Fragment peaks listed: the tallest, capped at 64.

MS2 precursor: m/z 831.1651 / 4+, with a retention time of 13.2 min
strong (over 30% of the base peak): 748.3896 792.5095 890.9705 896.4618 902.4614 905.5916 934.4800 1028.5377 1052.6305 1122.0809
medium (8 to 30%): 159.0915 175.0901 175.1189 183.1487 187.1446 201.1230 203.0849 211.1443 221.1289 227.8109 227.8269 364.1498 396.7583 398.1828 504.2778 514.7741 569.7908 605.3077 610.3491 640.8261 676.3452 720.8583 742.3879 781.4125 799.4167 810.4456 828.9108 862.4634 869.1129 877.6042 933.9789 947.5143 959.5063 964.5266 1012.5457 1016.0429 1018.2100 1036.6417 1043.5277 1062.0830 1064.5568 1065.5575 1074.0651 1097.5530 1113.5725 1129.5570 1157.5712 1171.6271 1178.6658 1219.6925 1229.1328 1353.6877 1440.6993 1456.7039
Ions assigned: y9 (1028.54) | y16++ 13C (934.48) | a2 (175.09) | y16++ (933.98) | b2 (203.08) | y1 (175.12) | W immonium (159.09) | y14++ (828.91) | y19++ (1129.56) | y19-CH4SO++ (1097.55) | y4 (504.28) | y9++ (514.77)
Best hit: AMYDQTLKLPFM[Oxidation]PLWSFAHPQAIDLSER (strong, 90%)
Modified residues: oxidation on M12
Formula: C153H229N37O42S2
Calculated mass: 3320.6362 Da
Bonds covered: 7 of 27
Probably co-isolated: RPVGVILGIM[Oxidation]PWNFPYYQVAR [z=3] - b8 (792.51) | y7 (896.46) | b9 (905.59) | y8 (1043.53) | b10 (1052.63) | y9 (1157.57) | y11 (1440.70)

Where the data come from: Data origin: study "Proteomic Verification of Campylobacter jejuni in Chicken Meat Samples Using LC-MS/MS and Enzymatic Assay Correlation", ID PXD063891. Sample conditions: material: bacterial colonies isolated from retail chicken meat; medium: selective agar, microaerobic, 37 °C; extract: whole-cell lysate, in-gel trypsin digest. The enzyme used for digestion was trypsin. Data acquired on Orbitrap Exploris 240.